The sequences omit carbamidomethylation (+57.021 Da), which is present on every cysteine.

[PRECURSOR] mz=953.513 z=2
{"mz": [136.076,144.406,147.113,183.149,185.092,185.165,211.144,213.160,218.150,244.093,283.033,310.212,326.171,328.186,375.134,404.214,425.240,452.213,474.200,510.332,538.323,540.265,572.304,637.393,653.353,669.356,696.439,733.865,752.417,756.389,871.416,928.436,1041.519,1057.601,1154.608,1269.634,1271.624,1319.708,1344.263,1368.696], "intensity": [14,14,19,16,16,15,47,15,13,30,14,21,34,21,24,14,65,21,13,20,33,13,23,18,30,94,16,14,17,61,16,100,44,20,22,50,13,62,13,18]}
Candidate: IVDPLVDLLGDSPPAADAK - confident, 99%
Chemical formula: C85H140N20O29; Monoisotopic mass: 1905.0095 Da; Explained intensity: 74%; Cleavages seen: 15 of 18; Protein: Sorting nexin-1 (SNX1, A0A671VPE9); Neutral mass: 1905.011 Da; Order not fixed by the main ion series: I1-V2, P14-A15, A16-D17
Fragment matches: 928.436 y10, 669.356 y7, 425.240 b4, 756.389 y8, 1269.634 y13, 211.144 int(PL), 1041.519 y11, 326.171 int(DPL), 538.323 b5, 572.304 y6, 1154.608 y12, 310.212 int(PLV), 452.213 int(PPAAD), 328.186 b3, 510.332 a5, 147.113 y1, 1368.696 y14, 637.393 b6, 752.417 b7, 871.416 y9, 183.149 int(PL-CO), 185.092 int(SP), 185.165 a2, 213.160 b2, 404.214 y4, 218.150 y2

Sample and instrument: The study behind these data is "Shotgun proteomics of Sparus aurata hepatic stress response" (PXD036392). The sample is from Sparus aurata. Conditions of this sample: material: liver; trial: overcrowding; time: 54 days. Proteolysis: trypsin. Note that the instrument was Q Exactive.